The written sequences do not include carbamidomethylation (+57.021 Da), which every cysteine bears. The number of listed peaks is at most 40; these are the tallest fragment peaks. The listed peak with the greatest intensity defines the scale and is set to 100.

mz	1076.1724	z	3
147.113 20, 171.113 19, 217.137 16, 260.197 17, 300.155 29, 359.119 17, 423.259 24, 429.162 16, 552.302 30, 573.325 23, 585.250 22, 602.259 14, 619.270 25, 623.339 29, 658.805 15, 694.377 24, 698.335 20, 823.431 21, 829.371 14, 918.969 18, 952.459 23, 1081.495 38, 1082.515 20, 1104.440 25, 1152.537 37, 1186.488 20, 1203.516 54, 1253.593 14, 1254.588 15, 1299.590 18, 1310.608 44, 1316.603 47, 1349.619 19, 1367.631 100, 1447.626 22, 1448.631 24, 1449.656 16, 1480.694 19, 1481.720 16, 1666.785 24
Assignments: {"y1": 147.113, "internal IG": 171.113, "y2": 260.197, "internal IGE": 300.155, "internal NED": 359.119, "y3": 423.259, "internal DPDT": 429.162, "y4": 552.302, "internal PDTDGV": 585.250, "b5": 619.270, "y5": 623.339, "y6": 694.377, "y8": 952.459, "y9": 1081.495, "b10": 1104.440, "y10": 1152.537, "b11-NH3": 1186.488, "b11": 1203.516, "y11": 1253.593, "y11 13C": 1254.588, "y12": 1310.608, "b12": 1316.603, "y13-H2O": 1349.619, "y13": 1367.631, "b13": 1447.626, "b13 13C": 1448.631, "y16": 1666.785}
Potential peptides:
#1 LFNEDPDTDGVIMIGEIGGTAEEEAAEYIK [high]
Elemental formula: C140H216N32O53S | Theoretical neutral mass: 3225.4911 Da | Intensity explained: 77% | From protein: Succinate--CoA ligase [ADP-forming] subunit alpha (sucD, A0A1Z3N3Y4) | Location: 194-223 | Order taken from the database: L1-D5, P6-G10, G15-I17

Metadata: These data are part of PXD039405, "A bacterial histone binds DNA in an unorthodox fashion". Whole cell extracts or sucrose-gradient fractions digested with LysC/trypsin (iST PreOmics kit); nano-LC C18 with DMSO/formic acid gradients; data-dependent positive mode on Q Exactive (HCD) or LTQ Orbitrap Velos (CID); MaxQuant label-free quantification. The sample: organism: Bdellovibrio bacteriovorus; material: cells; extract: whole cell extract; method: Q Exactive, HCD, 120 min gradient. Cleavage enzyme: trypsin. Fragmentation | HCD.